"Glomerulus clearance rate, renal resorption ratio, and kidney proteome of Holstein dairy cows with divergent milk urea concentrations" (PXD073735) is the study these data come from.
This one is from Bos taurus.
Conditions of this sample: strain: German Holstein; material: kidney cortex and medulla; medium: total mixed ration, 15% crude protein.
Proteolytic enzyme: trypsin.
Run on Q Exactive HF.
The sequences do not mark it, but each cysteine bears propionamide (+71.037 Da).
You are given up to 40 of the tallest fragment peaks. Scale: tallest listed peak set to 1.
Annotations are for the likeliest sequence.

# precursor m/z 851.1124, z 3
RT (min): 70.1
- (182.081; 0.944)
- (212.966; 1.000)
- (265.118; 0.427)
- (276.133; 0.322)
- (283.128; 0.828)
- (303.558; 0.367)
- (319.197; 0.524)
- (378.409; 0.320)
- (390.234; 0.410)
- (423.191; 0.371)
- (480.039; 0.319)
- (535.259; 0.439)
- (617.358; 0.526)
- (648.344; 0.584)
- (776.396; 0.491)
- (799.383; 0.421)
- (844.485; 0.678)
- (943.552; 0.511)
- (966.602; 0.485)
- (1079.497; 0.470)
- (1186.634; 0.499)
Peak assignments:
844.485  y_8+
648.344  b_5+
617.358  y_6+
319.197  y_3+
943.552  y_9+
1186.634  y_11+
776.396  b_6+
535.259  b_4+
390.234  y_4+
Proposed peptide: [+27.9949]-QHLQIQSSQSSLNEVVQNLAATK, low, 40% / another sequence or form, low, 60%